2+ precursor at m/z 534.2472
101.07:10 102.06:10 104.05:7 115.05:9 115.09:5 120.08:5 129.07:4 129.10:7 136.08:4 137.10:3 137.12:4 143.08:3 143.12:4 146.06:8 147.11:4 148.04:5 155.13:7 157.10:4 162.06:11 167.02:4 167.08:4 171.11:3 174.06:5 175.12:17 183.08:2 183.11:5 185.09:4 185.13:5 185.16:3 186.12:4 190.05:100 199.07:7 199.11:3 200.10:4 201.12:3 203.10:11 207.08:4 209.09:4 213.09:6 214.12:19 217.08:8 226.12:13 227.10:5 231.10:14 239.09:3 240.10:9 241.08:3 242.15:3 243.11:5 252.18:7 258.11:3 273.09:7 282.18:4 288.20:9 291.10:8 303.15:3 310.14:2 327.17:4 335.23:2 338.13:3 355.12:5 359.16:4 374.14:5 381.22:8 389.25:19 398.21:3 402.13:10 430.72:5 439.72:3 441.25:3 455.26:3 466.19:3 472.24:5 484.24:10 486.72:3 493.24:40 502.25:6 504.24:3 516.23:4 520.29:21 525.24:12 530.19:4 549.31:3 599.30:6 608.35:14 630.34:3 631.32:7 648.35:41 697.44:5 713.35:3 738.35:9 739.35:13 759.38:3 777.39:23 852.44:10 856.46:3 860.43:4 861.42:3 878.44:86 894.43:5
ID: [Acetyl]-M[Oxidation]TEQMTLR [confident]
PTMs: acetylation on the N-terminus and oxidation on M1; Molecular formula: C42H74N12O16S2; Error: +1.1 ppm; Explained intensity: 56%; From protein: Small ribosomal subunit protein RACK1 (RACK1, P63244); Precursor neutral mass: 1066.480 Da; Order not fixed by the main ion series: none
Assignments: 101.07 immonium Q; 102.06 immonium E; 104.05 immonium M; 162.06 a1; 175.12 y1; 190.05 b1; 203.10 internal TE-CO; 213.09 internal TE-H2O; 227.10 b2-CH4SO; 231.10 internal TE; 240.10 internal EQ-H2O; 258.11 internal EQ; 273.09 b2-H2O; 288.20 y2; 291.10 b2; 359.16 internal TEQ; 389.25 y3; 402.13 b3-H2O; 430.72 y7-H2O²⁺; 439.72 y7²⁺; 502.25 precursor-CH4SO²⁺; 520.29 y4; 525.24 precursor-H2O²⁺; 530.19 b4-H2O; 630.34 y5-H2O; 631.32 y5-NH3; 648.35 y5; 759.38 y6-H2O; 777.39 y6; 860.43 y7-H2O; 861.42 y7-NH3; 878.44 y7

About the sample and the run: Taxonomy: Homo sapiens. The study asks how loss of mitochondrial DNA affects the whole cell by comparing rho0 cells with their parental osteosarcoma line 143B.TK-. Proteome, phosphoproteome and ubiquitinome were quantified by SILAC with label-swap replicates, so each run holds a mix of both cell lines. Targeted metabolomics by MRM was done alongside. Conditions of this sample: material: cells; strain: 143B.TK- and its rho0 derivative (mixed); method: SILAC labelling, Q Exactive; silac mix: rho0 cells versus parental 143B.TK- cells. enzyme=trypsin. Peptide fragmentation: HCD.